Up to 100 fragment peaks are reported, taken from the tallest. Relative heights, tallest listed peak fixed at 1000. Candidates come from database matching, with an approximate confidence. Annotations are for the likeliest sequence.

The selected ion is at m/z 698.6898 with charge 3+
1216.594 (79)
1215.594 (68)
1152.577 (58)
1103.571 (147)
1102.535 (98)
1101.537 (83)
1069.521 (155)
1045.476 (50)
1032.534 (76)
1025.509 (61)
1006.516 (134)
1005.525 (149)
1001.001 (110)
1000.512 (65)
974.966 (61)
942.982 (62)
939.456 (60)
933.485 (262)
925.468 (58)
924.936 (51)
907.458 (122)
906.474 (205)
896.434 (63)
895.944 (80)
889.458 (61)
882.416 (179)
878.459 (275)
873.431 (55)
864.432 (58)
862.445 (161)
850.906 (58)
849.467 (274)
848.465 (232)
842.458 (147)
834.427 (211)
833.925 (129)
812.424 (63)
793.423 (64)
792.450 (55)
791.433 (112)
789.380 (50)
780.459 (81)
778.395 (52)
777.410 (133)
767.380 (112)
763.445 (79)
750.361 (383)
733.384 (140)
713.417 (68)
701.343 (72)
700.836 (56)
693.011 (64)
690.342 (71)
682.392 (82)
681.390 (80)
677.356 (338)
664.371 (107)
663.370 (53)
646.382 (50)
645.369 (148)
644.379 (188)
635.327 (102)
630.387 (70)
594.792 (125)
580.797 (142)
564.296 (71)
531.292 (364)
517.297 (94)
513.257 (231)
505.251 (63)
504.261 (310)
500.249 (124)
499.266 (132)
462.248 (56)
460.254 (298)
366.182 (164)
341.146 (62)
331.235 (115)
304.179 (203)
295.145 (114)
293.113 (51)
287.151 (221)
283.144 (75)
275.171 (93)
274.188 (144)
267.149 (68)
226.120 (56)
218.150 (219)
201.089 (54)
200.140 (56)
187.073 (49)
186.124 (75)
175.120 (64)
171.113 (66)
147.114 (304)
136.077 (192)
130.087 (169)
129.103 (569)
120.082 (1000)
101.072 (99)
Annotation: 147.114 -> y_1, 218.150 -> y_2, 331.235 -> y_3, 517.297 -> y_5, 630.387 -> y_6, 777.410 -> y_7, 906.474 -> y_8, 1069.521 -> y_9, 1216.594 -> y_10, 895.944 -> y_15^2+, 304.179 -> b_2, 564.296 -> b_4, 635.327 -> b_5, 750.361 -> b_6, 878.459 -> b_7, 1025.509 -> b_8, 513.257 -> b_8^2+, 594.792 -> b_9^2+, 789.380 -> b_12^2+, 882.416 -> b_14^2+, 129.103 -> y_1-18, 130.087 -> y_1-17, 200.140 -> y_2-18, 713.417 -> y_7-64, 1005.525 -> y_9-64, 287.151 -> b_2-17, 504.261 -> b_8-18^2+, 677.356 -> precursor-64^3+, 693.011 -> precursor-17^3+, 120.082 -> Imm-F, 136.077 -> Imm-Y
Assignment: FRPYADKFYEM[Oxidation]LGELAK 0.99
Chemical formula: C98H144N22O27S
Matched intensity: 47%
Bond coverage: 13 of 16
Protein match: ATP synthase gamma chain (atpG, A0A4P6HS73)
Protein positions: 42-58
Another precursor seems to contribute: AEGKNPLTIDSKAPAGDFQGFLAGEVR (4+, m/z 697.87): 175.120 -> y_1, 201.089 -> b_2, 274.188 -> y_2, 460.254 -> y_4, 500.249 -> b_5, 531.292 -> y_5, 644.379 -> y_6, 848.465 -> y_8

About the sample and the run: Experimental condition: material: cells; genotype: wild type; treatment: electron donor: ethanol; dose: 20 mM; medium: sulfate basal medium with cobalt and vitamin B12; time: mid-exponential phase. Peptides were generated by digestion with trypsin. Instrument = Orbitrap Exploris 480; fragmentation = HCD.